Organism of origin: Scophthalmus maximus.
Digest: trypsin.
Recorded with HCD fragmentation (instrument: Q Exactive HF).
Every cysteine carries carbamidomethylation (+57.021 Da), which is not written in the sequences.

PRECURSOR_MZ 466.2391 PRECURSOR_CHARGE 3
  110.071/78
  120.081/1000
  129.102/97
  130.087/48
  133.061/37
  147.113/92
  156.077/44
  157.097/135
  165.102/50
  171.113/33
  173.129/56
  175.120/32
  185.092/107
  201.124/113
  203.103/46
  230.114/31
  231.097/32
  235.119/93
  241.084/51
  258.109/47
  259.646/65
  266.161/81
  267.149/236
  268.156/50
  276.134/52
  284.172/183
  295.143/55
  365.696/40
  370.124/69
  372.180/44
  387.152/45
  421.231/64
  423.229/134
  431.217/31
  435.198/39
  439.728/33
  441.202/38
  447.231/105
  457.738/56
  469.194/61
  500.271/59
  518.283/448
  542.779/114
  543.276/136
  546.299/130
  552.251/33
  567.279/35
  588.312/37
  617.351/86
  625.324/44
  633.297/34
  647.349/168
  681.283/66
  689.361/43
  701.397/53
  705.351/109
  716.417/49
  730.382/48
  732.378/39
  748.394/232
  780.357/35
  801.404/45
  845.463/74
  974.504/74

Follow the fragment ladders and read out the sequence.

The 3+ precursor at m/z 466.2391 corresponds to a neutral mass of 1395.695 Da.

The y-ion series, read from the C-terminus, with a start of 19.018 (water plus a proton):
y1 147.113: +128.095 = K
y2 284.172: +137.059 = H
y3 421.231: +137.059 = H
y4 518.283: +97.052 = P
y5 617.351: +99.068 = V
y6 716.417: +99.066 = V
y7 845.463: +129.046 = E
y8 974.504: +129.041 = E
What remains between the final y ion and the whole peptide (MH+)? 422.20 = an unassigned stretch

b series (read from the N-terminus; start 1.007, a proton):
b2 295.143: +294.136 = a mass that would fit F + F
b4 552.251: +257.108 = tentatively A + W, or E + Q, order unknown
b5 681.283: +129.032 = E
b6 780.357: +99.074 = V

From b 295.143, y 974.504 and the neutral mass: 128.06 = Q

Together the steps give [gap 294.136]QEEVVPHHK, with each open stretch written as its mass.

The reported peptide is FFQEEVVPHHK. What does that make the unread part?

The gap of 294.136 is FF, calculated 294.137.
Total: 1395.694 Da calculated, 1395.695 Da from the precursor.

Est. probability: 0.99
Assignments: 110.071 is immonium H, 120.081 is immonium F, 129.102 is y1-H2O, 130.087 is y1-NH3, 147.113 is y1, 230.114 is internal-QE-CO, 235.119 is internal-PH, 258.109 is internal-QE, 259.646 is y4++, 266.161 is y2-H2O, 267.149 is a2, 276.134 is internal-FQ, 284.172 is y2, 295.143 is b2, 372.180 is internal-PHH, 387.152 is internal-QEE, 421.231 is y3, 500.271 is y4-H2O, 518.283 is y4, 542.779 is y9-H2O++, 543.276 is y9-NH3++, 552.251 is b4, 617.351 is y5, 625.324 is y10++, 681.283 is b5, 716.417 is y6, 780.357 is b6, 845.463 is y7, 974.504 is y8